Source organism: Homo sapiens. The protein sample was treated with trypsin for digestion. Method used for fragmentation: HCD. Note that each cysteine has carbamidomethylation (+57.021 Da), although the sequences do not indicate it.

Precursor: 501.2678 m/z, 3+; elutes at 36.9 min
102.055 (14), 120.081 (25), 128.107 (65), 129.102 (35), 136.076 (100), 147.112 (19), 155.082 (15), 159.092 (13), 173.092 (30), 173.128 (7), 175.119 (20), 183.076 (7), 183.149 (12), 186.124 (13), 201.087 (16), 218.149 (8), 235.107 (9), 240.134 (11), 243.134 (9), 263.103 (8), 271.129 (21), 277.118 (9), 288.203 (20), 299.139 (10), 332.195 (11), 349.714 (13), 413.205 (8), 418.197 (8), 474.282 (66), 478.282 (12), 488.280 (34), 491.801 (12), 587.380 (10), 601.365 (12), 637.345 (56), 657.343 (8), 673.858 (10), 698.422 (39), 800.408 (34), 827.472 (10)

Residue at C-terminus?
K (lysine).

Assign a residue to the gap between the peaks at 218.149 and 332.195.
The step is 114.046; asparagine (N) has residue mass 114.043 and matches it.

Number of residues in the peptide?
Length: 13 residues.

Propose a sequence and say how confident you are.
[+42.0106]-IDFEKEPLGVNAK [0.99]

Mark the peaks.
102.055 [immonium E]; 120.081 [immonium F]; 128.107 [a1+]; 129.102 [y1-H2O+]; 147.112 [y1+]; 218.149 [y2+]; 243.134 [a2+]; 271.129 [b2+]; 332.195 [y3+]; 349.714 [y7++]; 418.197 [b3+]; 478.282 [y9++]; 488.280 [y5+]; 601.365 [y6+]; 673.858 [y12++]; 698.422 [y7+]; 827.472 [y8+]